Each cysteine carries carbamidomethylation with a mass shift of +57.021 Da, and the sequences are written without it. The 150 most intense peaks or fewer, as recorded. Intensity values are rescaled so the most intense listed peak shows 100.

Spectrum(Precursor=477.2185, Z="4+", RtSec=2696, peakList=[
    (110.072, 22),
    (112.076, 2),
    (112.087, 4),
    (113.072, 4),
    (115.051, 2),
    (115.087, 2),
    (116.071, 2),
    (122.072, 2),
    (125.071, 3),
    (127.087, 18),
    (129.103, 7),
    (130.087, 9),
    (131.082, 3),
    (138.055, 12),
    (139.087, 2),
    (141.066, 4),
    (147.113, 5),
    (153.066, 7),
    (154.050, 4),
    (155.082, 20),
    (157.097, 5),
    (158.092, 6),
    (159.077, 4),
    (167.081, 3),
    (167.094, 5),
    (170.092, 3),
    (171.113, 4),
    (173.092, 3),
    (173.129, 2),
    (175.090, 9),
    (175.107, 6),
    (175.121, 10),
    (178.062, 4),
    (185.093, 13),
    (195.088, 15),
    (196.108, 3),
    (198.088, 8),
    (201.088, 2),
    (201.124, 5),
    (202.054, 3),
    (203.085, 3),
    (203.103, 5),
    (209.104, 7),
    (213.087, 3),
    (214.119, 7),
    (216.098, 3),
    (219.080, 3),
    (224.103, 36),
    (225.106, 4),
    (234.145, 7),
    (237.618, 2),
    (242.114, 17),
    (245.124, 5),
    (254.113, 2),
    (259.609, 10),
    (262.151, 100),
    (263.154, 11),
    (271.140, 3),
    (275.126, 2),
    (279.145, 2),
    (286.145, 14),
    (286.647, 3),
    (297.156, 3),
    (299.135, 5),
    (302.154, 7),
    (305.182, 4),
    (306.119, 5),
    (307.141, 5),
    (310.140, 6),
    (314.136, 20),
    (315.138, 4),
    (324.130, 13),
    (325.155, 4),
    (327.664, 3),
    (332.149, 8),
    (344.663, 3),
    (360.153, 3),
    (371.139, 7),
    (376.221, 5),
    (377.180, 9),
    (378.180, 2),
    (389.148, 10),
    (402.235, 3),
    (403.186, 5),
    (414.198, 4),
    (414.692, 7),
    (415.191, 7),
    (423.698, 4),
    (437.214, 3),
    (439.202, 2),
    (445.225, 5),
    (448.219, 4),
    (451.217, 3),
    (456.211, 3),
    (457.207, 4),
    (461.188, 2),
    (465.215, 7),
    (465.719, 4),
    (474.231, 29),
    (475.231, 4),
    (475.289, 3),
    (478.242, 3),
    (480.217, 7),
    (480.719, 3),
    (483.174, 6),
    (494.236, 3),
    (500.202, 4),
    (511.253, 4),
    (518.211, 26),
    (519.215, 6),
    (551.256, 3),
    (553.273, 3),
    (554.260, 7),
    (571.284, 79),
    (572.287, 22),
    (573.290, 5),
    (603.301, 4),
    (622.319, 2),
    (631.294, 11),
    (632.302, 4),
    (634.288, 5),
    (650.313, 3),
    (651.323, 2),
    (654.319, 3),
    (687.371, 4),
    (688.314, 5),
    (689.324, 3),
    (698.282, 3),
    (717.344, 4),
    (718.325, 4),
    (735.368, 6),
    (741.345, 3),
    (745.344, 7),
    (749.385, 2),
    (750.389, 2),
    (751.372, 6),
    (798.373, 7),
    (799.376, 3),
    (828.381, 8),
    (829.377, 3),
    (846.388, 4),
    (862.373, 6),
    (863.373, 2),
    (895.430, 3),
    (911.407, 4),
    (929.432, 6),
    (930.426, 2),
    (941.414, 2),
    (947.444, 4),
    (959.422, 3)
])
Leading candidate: GHHADIGGTTPGSM[Oxidation]PPDSR
Confidence: 99%
Other possibilities: none
Modified residues: oxidation on M14 | Formula: C77H120N26O29S | Theoretical neutral mass: 1904.8435 Da | Explained intensity: 76% | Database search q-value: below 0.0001 | Source protein: Hydantoinase B/oxoprolinase (L490_2794, A0ABR4RJK1) | Residues: 809-827 | Organism: Bordetella bronchiseptica | Observed mass: 1904.845 Da
Annotated peaks: 262.151 [y2+]; 571.284 [y5+]; 224.103 [int PGS-H2O]; 474.231 [y4+]; 518.211 [b5+]; 110.072 [immonium H]; 572.287 [y5+ isotope]; 155.082 [int PG]; 314.136 [b3-H2O+]; 127.087 [int PG-CO]; 242.114 [int PGS]; 195.088 [b2+]; 286.145 [y5++]; 324.130 [int HAD]; 185.093 [int PD-CO]; 263.154 [y2+ isotope]; 631.294 [b6+]; 259.609 [b5++]; 175.121 [y1+]; 389.148 [int PGSM[Oxidation]]; 377.180 [y3+]; 332.149 [b3+]; 198.088 [int GGT-H2O]; 828.381 [b9-H2O+]; 480.217 [y9++]; 745.344 [b8+]; 798.373 [y8-CH4SO+]; 554.260 [y5-NH3+]; 414.692 [b9-H2O++]; 415.191 [b9-H2O++ isotope]; 465.215 [b10-H2O++]; 209.104 [int HA]; 519.215 [b5+ isotope]; 862.373 [y8+]; 929.432 [b10-H2O+]; 175.107 [int TT-CO]; 310.140 [int PPD]; 158.092 [y1-NH3+]; 688.314 [b7+]; 403.186 [b4+]; 167.094 [a2+]; 573.290 [y5+ 2nd isotope]; 203.103 [int TT]; 307.141 [b6-H2O++]; 245.124 [y2-NH3+]; 457.207 [y4-NH3+]; 603.301 [a6+]; 717.344 [a8+]; 141.066 [int GT-H2O]; 846.388 [b9+]; 632.302 [b6+ isotope]; 718.325 [y6+]; 475.231 [y4+ isotope]; 448.219 [y9-CH4SO++]; 947.444 [b10+]; 465.719 [b10-H2O++ isotope]; 423.698 [b9++]; 500.202 [b5-H2O+]; 159.077 [int GT]; 225.106 [int PGS-H2O isotope]; 112.087 [immonium R-NH3]; 171.113 [int IG]; 315.138 [b3-H2O+ isotope]; 895.430 [y9-CH4SO+]; 689.324 [b7+ isotope]; 553.273 [y5-H2O+]; 437.214 [int HADI]; 480.719 [y9++ isotope]; 654.319 [y6-CH4SO+]; 551.256 [b12++]; 344.663 [b7++]; 959.422 [y9+]; 799.376 [y8-CH4SO+ isotope]; 286.647 [y5++ isotope]; 213.087 [int PD]; 829.377 [b9-H2O+ isotope]; 360.153 [y3-NH3+]; 131.082 [int GT-CO]; 216.098 [int GGT]; 461.188 [int HHAD]; 378.180 [y3+ isotope]; 237.618 [y4++]; 275.126 [int HH]; 863.373 [y8+ isotope]; 115.051 [int GG]; 941.414 [y9-H2O+]

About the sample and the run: The sample analysed here came from Bordetella bronchiseptica. Conditions of this sample: material: cells; medium: Stainer-Scholte medium. Proteolytic enzyme: trypsin. The measurements were made on Q Exactive.